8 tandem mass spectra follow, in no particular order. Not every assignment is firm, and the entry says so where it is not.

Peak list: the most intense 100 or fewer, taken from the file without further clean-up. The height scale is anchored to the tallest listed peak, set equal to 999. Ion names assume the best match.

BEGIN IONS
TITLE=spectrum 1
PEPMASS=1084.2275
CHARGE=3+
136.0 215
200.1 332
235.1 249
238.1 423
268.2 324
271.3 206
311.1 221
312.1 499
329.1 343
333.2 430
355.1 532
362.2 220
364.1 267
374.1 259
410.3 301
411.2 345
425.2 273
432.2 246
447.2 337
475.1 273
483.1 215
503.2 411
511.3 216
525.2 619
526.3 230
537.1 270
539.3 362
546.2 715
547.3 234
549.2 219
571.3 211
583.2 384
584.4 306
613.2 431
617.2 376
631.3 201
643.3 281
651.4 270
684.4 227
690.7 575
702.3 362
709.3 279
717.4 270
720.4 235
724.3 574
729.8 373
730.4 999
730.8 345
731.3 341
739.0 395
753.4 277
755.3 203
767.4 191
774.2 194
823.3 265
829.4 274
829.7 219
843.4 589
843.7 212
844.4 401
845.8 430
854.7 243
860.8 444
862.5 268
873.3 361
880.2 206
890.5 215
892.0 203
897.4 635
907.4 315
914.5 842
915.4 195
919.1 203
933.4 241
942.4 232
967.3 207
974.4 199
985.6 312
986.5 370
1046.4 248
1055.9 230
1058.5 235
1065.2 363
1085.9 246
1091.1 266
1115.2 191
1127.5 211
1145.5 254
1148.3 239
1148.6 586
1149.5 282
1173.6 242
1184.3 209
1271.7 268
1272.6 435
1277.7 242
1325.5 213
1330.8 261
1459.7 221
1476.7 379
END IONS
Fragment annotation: 432.2 y3, 844.4 y9, 643.3 b7, 843.4 b9, 914.5 b10, 1271.7 b13, 845.8 b17++, 1091.1 b21++, 1325.5 b27++, 897.4 b10-NH3, 730.4 y7 or b8, 136.0 imm. Y, 915.4 b10 13C
Best hit: LISGNTGSLALFPAYSPTIYIQVGGAGLGYSY
How sure: probable, 90%
Alternative assignments: none
Formula: C152H228N34O45; Error: +0.3 ppm; Bond coverage: 9 of 31; Order taken from the database: L1-G7, S8-L9, L11-P13, A14-P17, T18-I21, Q22-V23, G24-G27, L28-G29, Y30-Y32

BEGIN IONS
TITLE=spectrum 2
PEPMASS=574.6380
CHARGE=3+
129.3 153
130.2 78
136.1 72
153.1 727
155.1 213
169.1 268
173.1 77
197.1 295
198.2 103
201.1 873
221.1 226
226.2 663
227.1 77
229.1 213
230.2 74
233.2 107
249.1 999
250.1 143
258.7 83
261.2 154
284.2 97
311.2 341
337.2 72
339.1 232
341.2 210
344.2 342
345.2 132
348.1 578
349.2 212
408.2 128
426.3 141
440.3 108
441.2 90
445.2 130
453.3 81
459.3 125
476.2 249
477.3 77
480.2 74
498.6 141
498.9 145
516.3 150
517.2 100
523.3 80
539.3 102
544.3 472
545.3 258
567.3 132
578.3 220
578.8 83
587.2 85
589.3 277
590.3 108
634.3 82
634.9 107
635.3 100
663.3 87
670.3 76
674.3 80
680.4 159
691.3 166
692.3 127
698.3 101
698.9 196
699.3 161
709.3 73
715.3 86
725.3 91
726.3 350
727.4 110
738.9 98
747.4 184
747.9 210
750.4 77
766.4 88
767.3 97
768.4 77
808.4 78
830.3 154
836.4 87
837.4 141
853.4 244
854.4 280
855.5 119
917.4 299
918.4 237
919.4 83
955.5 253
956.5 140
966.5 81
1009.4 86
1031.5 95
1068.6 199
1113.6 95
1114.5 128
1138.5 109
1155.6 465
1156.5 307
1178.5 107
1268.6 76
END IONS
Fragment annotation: 261.2 y2, 476.2 y4, 589.3 y5, 726.3 y6, 854.4 y7, 955.5 y8, 1068.6 y9, 1155.6 y10, 578.3 y10++, 1268.6 y11, 634.9 y11++, 670.3 y12++, 698.9 y13++, 747.9 y14++, 229.1 b2, 767.3 b8, 709.3 y6-NH3, 836.4 y7-H2O, 837.4 y7-NH3, 201.1 a2, 539.3 a6, 498.9 b10++ or y14+++, 567.3 b6 or b11++, 477.3 y4 13C, 590.3 y5 13C, 727.4 y6 13C, 855.5 y7 13C, 956.5 y8 13C, 1156.5 y10 13C
Best hit: PMPGAISLTQHLSQNK
How sure: secure, 98%
Alternative assignments: none
Formula: C74H124N22O23S; Error: -0.5 ppm; Bond coverage: 12 of 15; Order taken from the database: P1-M2, S13-Q14, N15-K16

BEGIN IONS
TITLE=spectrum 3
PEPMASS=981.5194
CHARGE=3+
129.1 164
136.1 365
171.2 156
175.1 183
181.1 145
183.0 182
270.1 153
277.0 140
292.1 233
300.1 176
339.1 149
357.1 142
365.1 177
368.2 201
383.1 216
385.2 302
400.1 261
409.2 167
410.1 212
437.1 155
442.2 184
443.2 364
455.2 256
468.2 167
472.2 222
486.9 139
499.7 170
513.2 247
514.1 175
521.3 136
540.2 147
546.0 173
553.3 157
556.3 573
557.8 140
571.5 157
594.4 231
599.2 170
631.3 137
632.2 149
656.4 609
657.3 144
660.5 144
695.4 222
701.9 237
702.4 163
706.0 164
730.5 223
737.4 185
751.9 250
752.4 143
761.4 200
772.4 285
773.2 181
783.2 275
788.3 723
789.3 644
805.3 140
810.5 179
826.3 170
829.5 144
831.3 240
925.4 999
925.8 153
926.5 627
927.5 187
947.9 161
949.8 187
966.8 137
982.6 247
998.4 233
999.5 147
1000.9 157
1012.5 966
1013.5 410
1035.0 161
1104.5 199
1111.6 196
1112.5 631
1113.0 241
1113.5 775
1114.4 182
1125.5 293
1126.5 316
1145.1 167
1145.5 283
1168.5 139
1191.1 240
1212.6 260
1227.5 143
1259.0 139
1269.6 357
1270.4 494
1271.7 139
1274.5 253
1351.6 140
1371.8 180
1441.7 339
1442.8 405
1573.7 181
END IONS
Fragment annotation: 175.1 y1, 385.2 y3, 472.2 y4, 656.4 y6, 925.4 y9, 1012.5 y10, 1125.5 y11, 1212.6 y12, 1269.6 y13, 1441.7 y15, 400.1 b3, 513.2 b4, 788.3 b6, 443.2 b7++, 998.4 b8, 499.7 b8++, 1111.6 b9, 556.3 b9++, 1274.5 b10, 701.9 b11++, 270.1 y2-H2O, 368.2 y3-NH3, 455.2 y4-NH3, 383.1 b3-NH3, 136.1 imm. Y, 657.3 y6 13C, 999.5 b8 13C, 1013.5 y10 13C
Best hit: N[Deamidated]FHLFQPLLYQVATGSLSPGDIASPLR
How sure: favoured, 80%
Alternative assignments: none

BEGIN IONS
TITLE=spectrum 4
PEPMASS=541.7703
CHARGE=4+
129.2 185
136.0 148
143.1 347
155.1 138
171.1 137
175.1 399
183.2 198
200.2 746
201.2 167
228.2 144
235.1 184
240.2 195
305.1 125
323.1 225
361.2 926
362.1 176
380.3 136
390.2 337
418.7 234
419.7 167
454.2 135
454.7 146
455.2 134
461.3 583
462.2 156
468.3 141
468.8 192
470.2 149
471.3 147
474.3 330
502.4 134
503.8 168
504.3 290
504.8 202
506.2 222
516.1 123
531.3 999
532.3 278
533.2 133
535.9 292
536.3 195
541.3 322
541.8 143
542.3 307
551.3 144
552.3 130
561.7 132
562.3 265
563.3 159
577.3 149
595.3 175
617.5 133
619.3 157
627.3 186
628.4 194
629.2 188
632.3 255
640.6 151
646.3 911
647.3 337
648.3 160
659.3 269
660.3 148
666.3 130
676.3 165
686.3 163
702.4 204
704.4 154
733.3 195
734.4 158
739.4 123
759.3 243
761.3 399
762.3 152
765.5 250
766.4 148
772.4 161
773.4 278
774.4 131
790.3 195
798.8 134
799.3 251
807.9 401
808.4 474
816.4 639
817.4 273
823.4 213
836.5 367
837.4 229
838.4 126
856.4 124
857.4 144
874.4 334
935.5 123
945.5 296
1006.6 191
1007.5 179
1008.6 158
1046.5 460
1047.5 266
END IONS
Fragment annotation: 175.1 y1, 361.2 y3, 474.3 y4, 531.3 y5, 646.3 y6, 816.4 y8, 945.5 y9, 1046.5 y10, 807.9 y15++, 228.2 b2, 551.3 b5, 808.4 b15-H2O++, 200.2 a2, 759.3 y7 or y14++, 362.1 y3 13C, 532.3 y5 13C, 647.3 y6 13C, 1047.5 y10 13C
Best hit: NLAN[Deamidated]HPNEKVTEGLDGLGER
How sure: uncertain, 55%
Alternative assignments: NLANHPN[Deamidated]EKVTEGLDGLGER - outside chance, 35%

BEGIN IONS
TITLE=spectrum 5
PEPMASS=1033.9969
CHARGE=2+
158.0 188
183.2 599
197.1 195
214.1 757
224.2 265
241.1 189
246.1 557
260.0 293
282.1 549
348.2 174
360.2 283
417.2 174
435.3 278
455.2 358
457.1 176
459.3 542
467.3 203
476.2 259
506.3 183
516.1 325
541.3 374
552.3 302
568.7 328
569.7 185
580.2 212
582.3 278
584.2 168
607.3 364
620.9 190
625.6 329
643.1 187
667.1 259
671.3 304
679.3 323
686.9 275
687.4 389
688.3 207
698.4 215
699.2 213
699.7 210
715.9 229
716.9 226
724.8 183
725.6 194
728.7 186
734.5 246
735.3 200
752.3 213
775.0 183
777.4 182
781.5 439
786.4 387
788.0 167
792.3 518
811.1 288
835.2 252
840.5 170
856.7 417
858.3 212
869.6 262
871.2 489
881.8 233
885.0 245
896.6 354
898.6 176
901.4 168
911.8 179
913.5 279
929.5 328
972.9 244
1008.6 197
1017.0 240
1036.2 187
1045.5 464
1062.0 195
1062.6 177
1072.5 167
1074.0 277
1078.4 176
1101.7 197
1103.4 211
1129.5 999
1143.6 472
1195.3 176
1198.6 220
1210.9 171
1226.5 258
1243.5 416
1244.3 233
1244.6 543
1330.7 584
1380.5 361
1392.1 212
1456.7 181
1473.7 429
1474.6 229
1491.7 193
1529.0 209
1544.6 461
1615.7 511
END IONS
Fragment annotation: 246.1 y2, 360.2 y3, 459.3 y4, 687.4 y6, 786.4 y7, 901.4 y8, 1072.5 y10, 1129.5 y11, 1244.6 y12, 1473.7 y14, 1544.6 y15, 1615.7 y16, 913.5 y18++, 1380.5 b14, 1456.7 y14-NH3, 224.2 b2-H2O, 435.3 b4-NH3, 506.3 b5-NH3, 214.1 a2, 688.3 y6 13C, 1474.6 y14 13C
Best hit: QIPIAANDN[Deamidated]GGNDVNNVNAR
How sure: probable, 85%
Alternative assignments: QIPIAAN[Deamidated]DNGGNDVNNVNAR - outside chance, 15%
Too few site-determining ions to place the modification firmly.
Formula: C83H135N29O33; Error: +0.7 ppm; Bond coverage: 13 of 19; Order taken from the database: Q1-I2, P3-I4, N7-D8, G11-N12, A19-R20

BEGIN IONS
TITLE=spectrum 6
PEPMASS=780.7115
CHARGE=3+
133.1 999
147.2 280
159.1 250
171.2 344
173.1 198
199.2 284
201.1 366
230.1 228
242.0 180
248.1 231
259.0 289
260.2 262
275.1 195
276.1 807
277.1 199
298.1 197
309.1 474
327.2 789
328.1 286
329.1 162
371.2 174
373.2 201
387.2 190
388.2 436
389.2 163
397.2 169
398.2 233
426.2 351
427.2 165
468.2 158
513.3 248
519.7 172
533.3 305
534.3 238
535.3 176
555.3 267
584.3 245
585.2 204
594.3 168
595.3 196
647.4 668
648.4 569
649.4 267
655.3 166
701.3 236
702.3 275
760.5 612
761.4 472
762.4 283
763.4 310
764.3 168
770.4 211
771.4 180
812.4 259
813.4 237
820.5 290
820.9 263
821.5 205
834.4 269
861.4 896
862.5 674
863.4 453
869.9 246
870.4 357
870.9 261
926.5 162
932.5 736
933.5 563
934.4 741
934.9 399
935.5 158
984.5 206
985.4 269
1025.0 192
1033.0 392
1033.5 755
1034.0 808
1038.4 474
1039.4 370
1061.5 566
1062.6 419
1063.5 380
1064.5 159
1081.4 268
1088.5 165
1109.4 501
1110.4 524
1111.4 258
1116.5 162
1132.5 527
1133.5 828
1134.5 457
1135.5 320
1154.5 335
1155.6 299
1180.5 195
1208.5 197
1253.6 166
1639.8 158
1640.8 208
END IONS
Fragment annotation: 147.2 y1, 260.2 y2, 373.2 y3, 533.3 y4, 647.4 y5, 760.5 y6, 861.4 y7, 932.5 y8, 1061.5 y9, 1132.5 y10, 1639.8 y15, 820.5 y15++, 870.4 y16++, 934.4 y17++, 1033.5 y19++, 276.1 b2, 701.3 b6, 1038.4 b9, 1109.4 b10, 555.3 b10++, 1208.5 b11, 584.3 b5-H2O, 770.4 b7-H2O, 1088.5 b20-H2O++, 248.1 a2, 984.5 y18++ or b18++, 933.5 y8 13C, 1039.4 b9 13C, 1062.6 y9 13C
Best hit: DC[Carbamidomethyl]PTQVSVEAVAEATINC[Carbamidomethyl]LLK, carrying a sodium ion in place of a proton (+21.982 Da) at an undetermined site
How sure: probable, 90%
Alternative assignments: none

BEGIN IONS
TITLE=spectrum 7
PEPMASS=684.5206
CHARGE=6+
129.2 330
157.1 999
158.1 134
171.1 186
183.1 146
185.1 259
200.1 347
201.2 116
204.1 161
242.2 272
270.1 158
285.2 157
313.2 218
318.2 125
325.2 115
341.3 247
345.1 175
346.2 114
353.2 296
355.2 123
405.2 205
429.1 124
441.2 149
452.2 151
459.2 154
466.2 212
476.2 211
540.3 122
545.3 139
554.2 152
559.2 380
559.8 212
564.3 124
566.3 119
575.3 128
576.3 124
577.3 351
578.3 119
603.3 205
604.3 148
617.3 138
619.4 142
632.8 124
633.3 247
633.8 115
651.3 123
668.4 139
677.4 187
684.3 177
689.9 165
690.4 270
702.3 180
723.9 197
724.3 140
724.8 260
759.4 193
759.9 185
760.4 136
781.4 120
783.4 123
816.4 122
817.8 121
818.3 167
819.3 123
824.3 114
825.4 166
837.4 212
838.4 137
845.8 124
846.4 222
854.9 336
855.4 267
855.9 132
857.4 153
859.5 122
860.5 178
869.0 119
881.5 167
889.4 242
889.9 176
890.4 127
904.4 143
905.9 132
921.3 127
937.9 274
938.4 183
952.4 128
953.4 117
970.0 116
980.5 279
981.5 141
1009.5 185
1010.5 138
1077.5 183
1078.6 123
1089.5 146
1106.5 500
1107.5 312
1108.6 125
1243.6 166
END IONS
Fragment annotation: 204.1 y2, 318.2 y3, 405.2 y4, 476.2 y5, 577.3 y6, 690.4 y7, 952.4 y9, 1009.5 y10, 1106.5 y11, 1243.6 y12, 854.9 y17++, 970.0 y19++, 185.1 b2, 313.2 b6++, 651.3 b12++, 724.8 b13++, 860.5 b16++, 129.2 y1-H2O, 459.2 y5-NH3, 559.2 y6-H2O, 157.1 a2, 837.4 y8 or b8, 578.3 y6 13C, 1010.5 y10 13C, 1107.5 y11 13C
Best hit: AIAQLKPDVEVHFISAVTENMVSGHAIHPGDFLTASNGK at M+1
How sure: probable, 95%
Alternative assignments: none
Formula: C182H286N50O56S; Bond coverage: 17 of 38; Order taken from the database: A1-I2, A3-K6, P7-H12, I14-A16, V17-N20, M21-V22, S23-I27, D31-F32, G38-K39

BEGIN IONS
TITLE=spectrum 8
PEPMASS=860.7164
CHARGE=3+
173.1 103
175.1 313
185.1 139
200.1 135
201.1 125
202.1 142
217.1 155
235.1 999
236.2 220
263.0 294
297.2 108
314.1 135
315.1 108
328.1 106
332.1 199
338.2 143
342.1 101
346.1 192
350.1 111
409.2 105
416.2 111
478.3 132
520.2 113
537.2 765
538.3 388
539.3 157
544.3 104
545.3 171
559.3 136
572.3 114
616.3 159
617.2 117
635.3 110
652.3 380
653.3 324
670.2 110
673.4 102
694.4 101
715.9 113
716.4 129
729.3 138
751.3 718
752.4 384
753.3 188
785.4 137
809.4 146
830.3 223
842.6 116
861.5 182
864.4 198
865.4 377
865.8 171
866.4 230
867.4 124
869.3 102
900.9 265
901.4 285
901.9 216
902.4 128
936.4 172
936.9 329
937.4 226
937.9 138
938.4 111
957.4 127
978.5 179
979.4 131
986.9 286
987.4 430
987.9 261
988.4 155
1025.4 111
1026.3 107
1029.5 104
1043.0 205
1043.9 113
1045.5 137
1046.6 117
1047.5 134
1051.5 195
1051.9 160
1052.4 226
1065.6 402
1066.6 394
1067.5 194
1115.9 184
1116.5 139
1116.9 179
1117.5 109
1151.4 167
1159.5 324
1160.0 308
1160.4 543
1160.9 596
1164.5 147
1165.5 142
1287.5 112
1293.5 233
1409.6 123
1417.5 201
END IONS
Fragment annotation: 175.1 y1, 338.2 y2, 409.2 y3, 537.2 y4, 652.3 y5, 751.3 y6, 864.4 y7, 978.5 y8, 1065.6 y9, 1164.5 y10, 1293.5 y11, 865.4 y15++, 900.9 y16++, 936.9 y17++, 987.4 y18++, 1051.5 y19++, 1115.9 y20++, 1159.5 y21++, 263.0 b2, 350.1 b3, 1287.5 b12, 520.2 y4-NH3, 1047.5 y9-H2O, 332.1 b3-H2O, 235.1 a2, 635.3 y5-NH3 or b12-H2O++, 752.4 y6 13C, 979.4 y8 13C
Best hit: DFSEETAAAIDDEVSNLVDQAYR + a sodium ion in place of a proton (+21.982 Da) (site open)
How sure: probable, 90%
Alternative assignments: none

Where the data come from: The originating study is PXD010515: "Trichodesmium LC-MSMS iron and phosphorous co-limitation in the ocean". Organism(s): Trichodesmium erythraeum IMS101. Proteins extracted, embedded in polyacrylamide tube gel, reduced, alkylated, trypsin digested, peptides extracted; label-free LC-MS/MS on Orbitrap Fusion. Recorded for this sample: strain: IMS101. The proteins underwent trypsin digestion. The instrument used was Orbitrap Fusion. Fragments were measured at unit resolution, so match them within 0.5 m/z.